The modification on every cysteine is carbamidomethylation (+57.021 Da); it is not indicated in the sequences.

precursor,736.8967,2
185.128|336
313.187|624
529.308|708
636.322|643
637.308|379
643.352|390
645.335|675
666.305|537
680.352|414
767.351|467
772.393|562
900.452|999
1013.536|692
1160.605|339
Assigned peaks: 185.128: b2, 313.187: b3, 529.308: y4, 636.322: y10-NH3(2+), 643.352: y5, 680.352: y11(2+), 772.393: y6, 900.452: y7, 1013.536: y8, 1160.605: y9
Best match: LAQFLQENPERK
Confidence in the match: 0.99
Mods: none
Elemental formula: C65H105N19O20
Calculated monoisotopic mass: 1471.7783 Da
Intensity explained: 74%
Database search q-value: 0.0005
Measured neutral mass: 1471.779 Da
Stretches of unproven order: P9-K12

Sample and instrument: Recorded for this sample: material: biological traces on historical clothing; extract: SDS-PAGE single band, trypsin digest. Protease used: trypsin. Source instrument: Orbitrap Astral.